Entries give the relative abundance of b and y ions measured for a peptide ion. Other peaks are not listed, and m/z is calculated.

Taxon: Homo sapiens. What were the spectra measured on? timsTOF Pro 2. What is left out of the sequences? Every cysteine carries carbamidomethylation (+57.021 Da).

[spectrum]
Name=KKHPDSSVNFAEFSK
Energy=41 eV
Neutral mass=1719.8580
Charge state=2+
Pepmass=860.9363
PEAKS
(381.213 97) y3,(394.256 86) b3,(510.256 49) y4,(581.293 74) y5,(606.336 100) b5,(780.400 39) b7,(842.404 34) y7,(1115.537 64) y10,
(1230.564 43) y11,(1327.616 24) y12

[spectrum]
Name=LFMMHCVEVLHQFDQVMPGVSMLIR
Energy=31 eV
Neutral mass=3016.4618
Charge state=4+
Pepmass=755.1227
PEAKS
(436.755 43) y8++,(502.275 36) y9++,(574.258 31) b9++,(619.360 46) y5,(660.300 20) b5,(718.428 29) y6,(775.449 9) y7,(872.502 100) y8,
(894.407 31) b14++,(958.436 20) b15++,(1003.543 23) y9,(1007.970 24) b16++,(1073.491 51) b17++,(1102.611 13) y10,(1147.510 24) b9,(1150.528 25) b19++

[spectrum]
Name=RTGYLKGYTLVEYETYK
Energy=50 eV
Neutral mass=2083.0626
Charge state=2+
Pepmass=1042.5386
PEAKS
(310.176 100) y2,(411.224 42) y3,(540.266 46) y4,(703.330 44) y5,(719.420 35) b6,(776.441 26) b7,(832.372 35) y6,(931.441 41) y7,
(939.505 12) b8,(1044.525 29) y8,(1145.573 5) y9,(1153.636 26) b10,(1252.705 49) b11,(1381.747 33) b12,(1673.853 45) b14

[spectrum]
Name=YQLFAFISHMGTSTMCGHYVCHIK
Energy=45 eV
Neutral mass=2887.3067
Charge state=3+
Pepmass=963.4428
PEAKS
(292.129 71) b2,(405.213 58) b3,(552.282 97) b4,(557.286 41) y4,(587.268 71) y9++,(623.319 36) b5,(652.788 64) y10++,(656.355 48) y5,
(703.312 31) y11++,(742.356 42) b13++,(770.387 47) b6,(797.352 69) y13++,(825.863 58) y14++,(891.383 34) y15++,(956.477 53) y7,(959.913 62) y16++,
(966.926 14) b17++,(1003.429 100) y17++,(1013.499 29) y8,(1035.455 77) b18++,(1059.971 54) y18++,(1107.562 49) b9,(1133.505 24) y19++,(1166.521 46) b20++,
(1169.023 90) y20++,(1173.529 45) y9,(1238.603 32) b10,(1242.558 79) y21++,(1295.624 14) b11,(1299.100 36) y22++,(1304.570 40) y10,(1371.608 36) b23++

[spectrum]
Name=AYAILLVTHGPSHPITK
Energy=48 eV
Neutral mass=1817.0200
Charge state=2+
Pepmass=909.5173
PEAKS
(306.145 100) b3,(419.229 48) b4,(458.297 52) y4,(532.313 79) b5,(595.356 32) y5,(645.397 61) b6,(779.441 85) y7,(836.462 39) y8,
(845.513 60) b8,(973.521 65) y9,(982.572 33) b9,(1039.594 57) b10,(1074.569 58) y10,(1173.637 52) y11,(1286.722 47) y12,(1360.737 7) b13,
(1399.806 47) y13